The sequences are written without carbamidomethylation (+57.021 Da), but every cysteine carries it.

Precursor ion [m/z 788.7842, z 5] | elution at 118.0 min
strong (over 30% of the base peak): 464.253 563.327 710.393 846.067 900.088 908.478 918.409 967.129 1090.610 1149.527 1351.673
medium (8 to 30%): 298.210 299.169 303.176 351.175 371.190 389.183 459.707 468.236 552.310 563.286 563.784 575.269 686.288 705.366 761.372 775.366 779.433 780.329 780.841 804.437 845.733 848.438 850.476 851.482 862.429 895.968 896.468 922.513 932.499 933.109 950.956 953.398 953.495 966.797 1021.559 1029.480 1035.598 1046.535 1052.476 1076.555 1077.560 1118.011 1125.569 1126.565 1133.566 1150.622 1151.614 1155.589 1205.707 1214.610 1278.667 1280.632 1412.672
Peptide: VHNLVFSSSATVYGDPQRLPIDEQHPVGGCTNPYGK - 0.90
Modified residues: only the fixed ones; Molecular formula: C173H263N49O55S; Calculated monoisotopic mass: 3938.9010 Da; Share of listed intensity explained: 40%; Protein: UDP-glucose 4-epimerase (GALE, A0A671YU19); Residues: 124-159; Protein's organism: Sparus aurata
What each peak is:
351.18  b(3)
464.25  b(4)
563.29  b(11)-18^2+
563.33  b(5)
563.78  b(11)-18^2+ 13C
575.27  y(11)^2+
710.39  b(6)
845.73  y(23)^3+
846.07  y(23)^3+ 13C
900.09  y(24)^3+
933.11  y(25)^3+
966.80  y(26)^3+
967.13  y(26)^3+ 13C
1052.48  y(10)
1125.57  b(11)-18
1126.57  b(11)-18 13C
1149.53  y(11)

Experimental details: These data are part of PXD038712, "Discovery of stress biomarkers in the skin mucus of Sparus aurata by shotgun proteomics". The sample derives from Sparus aurata. Sample conditions: material: skin mucus; treatment: hypoxia. The peptides result from digestion with trypsin. Data acquired on Q Exactive.